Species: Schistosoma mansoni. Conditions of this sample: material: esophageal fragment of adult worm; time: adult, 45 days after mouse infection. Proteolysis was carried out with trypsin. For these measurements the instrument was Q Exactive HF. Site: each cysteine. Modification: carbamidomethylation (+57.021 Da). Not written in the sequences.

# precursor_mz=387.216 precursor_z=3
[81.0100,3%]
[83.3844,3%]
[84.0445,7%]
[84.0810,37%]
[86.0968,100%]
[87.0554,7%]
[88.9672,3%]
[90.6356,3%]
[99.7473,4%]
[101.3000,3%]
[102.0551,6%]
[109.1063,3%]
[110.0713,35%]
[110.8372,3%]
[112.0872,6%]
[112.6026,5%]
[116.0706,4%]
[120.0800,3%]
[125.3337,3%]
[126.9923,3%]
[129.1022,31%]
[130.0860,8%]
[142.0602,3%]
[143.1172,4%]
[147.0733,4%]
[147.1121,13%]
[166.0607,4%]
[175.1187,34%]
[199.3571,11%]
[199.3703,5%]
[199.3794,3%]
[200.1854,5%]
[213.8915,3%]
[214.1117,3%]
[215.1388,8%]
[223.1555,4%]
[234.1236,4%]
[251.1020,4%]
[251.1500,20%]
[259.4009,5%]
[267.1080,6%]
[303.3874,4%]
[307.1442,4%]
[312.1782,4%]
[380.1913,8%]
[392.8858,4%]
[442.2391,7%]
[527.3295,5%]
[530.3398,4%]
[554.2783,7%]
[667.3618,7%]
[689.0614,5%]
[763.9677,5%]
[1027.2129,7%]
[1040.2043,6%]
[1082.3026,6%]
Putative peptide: LHELINQHR
Est. probability: 0.99
Other contenders: none in contention
PTMs: none
Molecular formula: C50H82N18O14
Theoretical neutral mass: 1158.6258 Da
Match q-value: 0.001
Protein match: LTD domain-containing protein (A0A5K4FB57)
Species: Schistosoma mansoni
Peaks accounted for:
84.0445 → Imm-E-18
86.0968 → Imm-L/I
87.0554 → Imm-N
102.0551 → Imm-E
110.0713 → Imm-H
112.0872 → Imm-R-17
175.1187 → y1
223.1555 → a2
251.1500 → b2
267.1080 → internal HE
312.1782 → y2
380.1913 → b3
554.2783 → y4
667.3618 → y5